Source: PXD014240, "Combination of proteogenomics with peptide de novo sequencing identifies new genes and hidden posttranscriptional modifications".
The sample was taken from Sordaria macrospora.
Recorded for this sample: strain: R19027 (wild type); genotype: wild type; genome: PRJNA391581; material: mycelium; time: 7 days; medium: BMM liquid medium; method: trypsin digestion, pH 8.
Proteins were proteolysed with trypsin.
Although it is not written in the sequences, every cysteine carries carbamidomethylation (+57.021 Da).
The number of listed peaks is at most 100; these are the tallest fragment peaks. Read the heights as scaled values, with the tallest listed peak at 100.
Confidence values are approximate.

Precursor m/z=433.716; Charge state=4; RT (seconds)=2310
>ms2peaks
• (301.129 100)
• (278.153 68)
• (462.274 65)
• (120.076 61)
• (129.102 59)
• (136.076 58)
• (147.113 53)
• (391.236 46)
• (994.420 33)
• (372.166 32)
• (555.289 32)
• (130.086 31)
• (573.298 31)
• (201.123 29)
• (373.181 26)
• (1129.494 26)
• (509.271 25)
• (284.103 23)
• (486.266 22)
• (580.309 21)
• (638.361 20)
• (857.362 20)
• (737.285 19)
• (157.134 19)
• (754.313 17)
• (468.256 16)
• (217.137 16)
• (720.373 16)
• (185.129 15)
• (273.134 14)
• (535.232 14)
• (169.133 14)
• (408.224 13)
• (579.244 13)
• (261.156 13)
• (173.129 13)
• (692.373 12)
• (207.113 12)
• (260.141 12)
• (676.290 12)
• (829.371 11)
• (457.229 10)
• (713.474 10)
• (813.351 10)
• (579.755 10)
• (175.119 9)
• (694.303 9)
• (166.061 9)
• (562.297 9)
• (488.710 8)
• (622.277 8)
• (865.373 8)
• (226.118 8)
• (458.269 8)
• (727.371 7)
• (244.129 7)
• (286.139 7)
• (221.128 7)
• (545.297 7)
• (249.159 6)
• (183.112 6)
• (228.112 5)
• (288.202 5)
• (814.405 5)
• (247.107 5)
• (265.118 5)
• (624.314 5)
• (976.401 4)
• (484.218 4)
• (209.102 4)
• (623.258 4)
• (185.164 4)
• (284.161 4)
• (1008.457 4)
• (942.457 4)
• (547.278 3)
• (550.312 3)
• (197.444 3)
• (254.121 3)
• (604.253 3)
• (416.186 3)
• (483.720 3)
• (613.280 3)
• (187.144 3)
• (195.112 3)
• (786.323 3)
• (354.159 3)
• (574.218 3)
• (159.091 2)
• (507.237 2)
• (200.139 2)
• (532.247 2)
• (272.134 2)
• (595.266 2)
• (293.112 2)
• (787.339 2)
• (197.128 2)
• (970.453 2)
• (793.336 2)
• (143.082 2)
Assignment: YHAYSDKEYLALMK
Match confidence: near certain, 99%
PTMs: none | Elemental formula: C80H118N18O23S | Share of listed intensity explained: 45% | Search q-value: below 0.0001 | Neutral mass: 1730.835 Da
Peak assignments: 129.10: y1-H2O, 130.09: y1-NH3, 136.08: Imm-Y, 147.11: y1, 260.14: y2-H2O, 273.13: a2, 278.15: y2, 301.13: b2, 354.16: b3-H2O, 372.17: b3, 391.24: y3, 462.27: y4, 488.71: b8-H2O^2, 507.24: a4, 535.23: b4, 547.28: y9-NH3^2, 579.24: b9^2, 604.25: b5-H2O, 737.29: b6, 865.37: b7, 976.40: b8-H2O, 994.42: b8